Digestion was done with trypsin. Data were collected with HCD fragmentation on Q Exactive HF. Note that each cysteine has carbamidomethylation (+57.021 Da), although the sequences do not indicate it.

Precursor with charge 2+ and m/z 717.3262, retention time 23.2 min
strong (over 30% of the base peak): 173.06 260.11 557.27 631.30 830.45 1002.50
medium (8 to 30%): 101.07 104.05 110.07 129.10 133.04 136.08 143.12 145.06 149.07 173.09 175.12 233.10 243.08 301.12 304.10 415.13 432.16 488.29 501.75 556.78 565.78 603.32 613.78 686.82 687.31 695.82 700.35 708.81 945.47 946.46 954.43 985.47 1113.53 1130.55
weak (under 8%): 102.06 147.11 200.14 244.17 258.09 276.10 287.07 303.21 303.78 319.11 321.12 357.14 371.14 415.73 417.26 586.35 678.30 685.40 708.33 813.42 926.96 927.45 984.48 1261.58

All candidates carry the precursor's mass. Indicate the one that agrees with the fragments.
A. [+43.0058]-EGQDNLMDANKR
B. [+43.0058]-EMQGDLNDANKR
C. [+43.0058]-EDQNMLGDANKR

B. Matched b and y ion counts: 8 for A, 16 for B and 8 for C.

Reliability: fairly confident
Fragment annotation: y9 = 1002.50, b1 = 173.06, y7 = 830.45, y11++ = 631.30, y10-NH3++ = 557.27, internal MQ = 260.11, immonium Q = 101.07, y4 = 488.29, immonium M = 104.05, y1 = 175.12, y10 = 1130.55, y8 = 945.47, y5 = 603.32, y10-NH3 = 1113.53, b2 = 304.10, y10-H2O++ = 556.78, a1 = 145.06, precursor-NH3++ = 708.81, b3 = 432.16, y10++ = 565.78, y9++ = 501.75, y9-NH3 = 985.47, internal QGD = 301.12, b3-NH3 = 415.13, immonium E = 102.06, y7++ = 415.73, y3 = 417.26, y7-NH3 = 813.42, y2 = 303.21, y9-H2O = 984.48, a2 = 276.10